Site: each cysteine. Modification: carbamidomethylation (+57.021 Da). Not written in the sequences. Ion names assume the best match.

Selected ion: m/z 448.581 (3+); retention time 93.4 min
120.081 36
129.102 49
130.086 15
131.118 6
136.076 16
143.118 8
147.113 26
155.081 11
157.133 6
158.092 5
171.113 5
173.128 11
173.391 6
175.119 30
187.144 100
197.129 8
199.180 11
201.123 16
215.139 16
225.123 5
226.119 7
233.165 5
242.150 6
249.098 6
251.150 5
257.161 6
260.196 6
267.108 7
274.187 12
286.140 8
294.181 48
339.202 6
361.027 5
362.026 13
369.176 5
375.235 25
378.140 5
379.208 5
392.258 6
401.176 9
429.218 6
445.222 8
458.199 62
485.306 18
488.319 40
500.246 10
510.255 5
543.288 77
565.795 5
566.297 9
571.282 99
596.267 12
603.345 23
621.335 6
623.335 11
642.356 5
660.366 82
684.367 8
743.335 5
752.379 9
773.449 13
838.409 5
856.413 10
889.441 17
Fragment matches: 175.119 -> y1, 274.187 -> y2, 375.235 -> y3, 488.319 -> y4, 603.345 -> y5, 660.366 -> y6, 773.449 -> y7, 401.176 -> b3, 458.199 -> b4, 571.282 -> b5, 684.367 -> b6, 856.413 -> b8, 158.092 -> y1-NH3, 257.161 -> y2-NH3, 642.356 -> y6-H2O, 838.409 -> b8-H2O, 543.288 -> a5, 286.140 -> internal IGD
Sequence: RDEGIIGDLTVR, 0.99
Monoisotopic mass: 1342.7205 Da
Cleavages seen: 9 of 11
Precursor neutral mass: 1342.721 Da
Stretches of unproven order: R1-E3

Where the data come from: Sample details: organism: human gut microbiota; material: fecal microbes (stool). The proteins were cleaved with trypsin. Fragmentation was carried out by HCD, with Orbitrap Fusion as the instrument.